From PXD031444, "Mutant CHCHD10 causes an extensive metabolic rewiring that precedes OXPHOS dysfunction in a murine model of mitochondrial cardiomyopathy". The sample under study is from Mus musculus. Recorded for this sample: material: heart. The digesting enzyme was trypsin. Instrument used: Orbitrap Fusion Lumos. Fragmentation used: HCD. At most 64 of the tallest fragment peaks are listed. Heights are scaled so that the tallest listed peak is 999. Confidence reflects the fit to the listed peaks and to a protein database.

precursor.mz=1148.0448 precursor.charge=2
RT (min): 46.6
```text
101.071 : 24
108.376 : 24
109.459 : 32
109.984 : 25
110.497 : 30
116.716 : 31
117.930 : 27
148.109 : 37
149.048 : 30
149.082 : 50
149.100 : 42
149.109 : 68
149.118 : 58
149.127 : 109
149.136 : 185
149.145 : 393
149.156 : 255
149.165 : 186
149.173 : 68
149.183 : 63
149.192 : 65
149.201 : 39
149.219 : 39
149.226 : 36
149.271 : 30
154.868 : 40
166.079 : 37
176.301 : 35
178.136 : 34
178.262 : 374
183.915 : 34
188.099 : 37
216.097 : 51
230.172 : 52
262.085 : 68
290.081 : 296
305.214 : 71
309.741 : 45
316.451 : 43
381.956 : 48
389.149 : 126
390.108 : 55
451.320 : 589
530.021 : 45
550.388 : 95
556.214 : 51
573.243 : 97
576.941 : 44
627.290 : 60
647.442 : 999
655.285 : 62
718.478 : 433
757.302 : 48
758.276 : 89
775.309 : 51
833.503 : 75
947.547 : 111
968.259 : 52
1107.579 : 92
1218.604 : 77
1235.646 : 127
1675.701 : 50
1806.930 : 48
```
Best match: C(+57.02)EVGTNNWVQC(+57.02)NDAPVK(+304.21) [high]
Mods: carbamidomethylation on C1, carbamidomethylation on C11 and a TMTpro tag on K17
Chemical formula: C90[13C]7H152N26[15N]2O32S2
Monoisotopic mass: 2294.0744 Da
Precursor error: +0.3 ppm
Share of listed intensity explained: 51%
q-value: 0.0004
Species: Mus musculus
Observed mass: 2294.075 Da
Order not shown by the fragments: C1-E2, G4-N7, W8-V9
Marked peaks: 451.320 y(1) | 550.388 y(2) | 647.442 y(3) | 718.478 y(4) | 833.503 y(5) | 947.547 y(6) | 1107.579 y(7) | 1235.646 y(8) | 290.081 b(2) | 389.149 b(3) | 775.309 b(7) | 1218.604 y(8)-NH3 | 758.276 b(7)-NH3 | 262.085 a(2) | 216.097 internal-TN | 390.108 internal-C(+57.02)ND | 101.071 imm(Q) | 305.214 cleaved tag